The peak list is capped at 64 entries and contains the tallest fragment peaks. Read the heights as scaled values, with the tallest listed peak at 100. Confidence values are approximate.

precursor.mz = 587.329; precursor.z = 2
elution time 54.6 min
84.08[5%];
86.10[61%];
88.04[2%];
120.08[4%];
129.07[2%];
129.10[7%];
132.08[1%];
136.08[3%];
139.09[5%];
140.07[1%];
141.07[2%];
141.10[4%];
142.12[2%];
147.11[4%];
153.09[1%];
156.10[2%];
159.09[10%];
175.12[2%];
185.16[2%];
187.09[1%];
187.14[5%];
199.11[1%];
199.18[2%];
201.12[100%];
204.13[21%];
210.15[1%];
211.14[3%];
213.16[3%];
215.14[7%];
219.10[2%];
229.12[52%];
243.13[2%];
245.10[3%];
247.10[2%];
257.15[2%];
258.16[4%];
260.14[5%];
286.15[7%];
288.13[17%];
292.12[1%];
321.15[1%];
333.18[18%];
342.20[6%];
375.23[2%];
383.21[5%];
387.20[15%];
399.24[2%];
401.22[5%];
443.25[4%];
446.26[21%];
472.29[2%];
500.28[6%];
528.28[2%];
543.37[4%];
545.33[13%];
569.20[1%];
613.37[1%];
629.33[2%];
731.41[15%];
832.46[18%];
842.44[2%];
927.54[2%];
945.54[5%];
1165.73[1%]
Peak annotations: 147.11 = y1 +K; 204.13 = y2 +G; 333.18 = y3 +E; 446.26 = y4 +I; 545.33 = y5 +V; 731.41 = y6 +W; 832.46 = y7 +T; 945.54 = y8 +L; 229.12 = b2 +DL; 342.20 = b3 +L; 443.25 = b4 +T; 629.33 = b5 +W; 129.10 = y1-H2O; 927.54 = y8-H2O; 88.04 = a1; 201.12 = a2; 185.16 = int. VI-CO; 187.14 = int. LT-CO; 213.16 = int. VI; 215.14 = int. LT; 243.13 = int. IE; 258.16 = int. WV-CO; 260.14 = int. TW-CO; 286.15 = int. WV; 288.13 = int. TW; 383.21 = int. LTW-H2O; 387.20 = int. TWV; 399.24 = int. WVI; 401.22 = int. LTW; 500.28 = int. LTWV; 528.28 = int. WVIE; 84.08 = K-NH3 immonium; 86.10 = L/I immonium; 159.09 = W immonium
Best candidate: DLLTWVIEGK (very strong)
Formula: C55H88N12O16 | Theoretical neutral mass: 1172.6441 Da | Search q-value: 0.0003 | Order taken from the database: D1-L2

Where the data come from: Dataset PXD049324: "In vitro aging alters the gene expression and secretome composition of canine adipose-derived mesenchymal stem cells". The sample originates from Canis lupus familiaris. Sample conditions: strain: adipose-derived mesenchymal stem cells; material: secretome (conditioned culture medium); health: healthy donor; medium: serum-free DMEM low glucose, 48 h; extract: TCA/deoxycholate protein precipitation, trypsin digest. Proteins were cut into peptides with trypsin. Mass spectrometer used: Q Exactive Plus.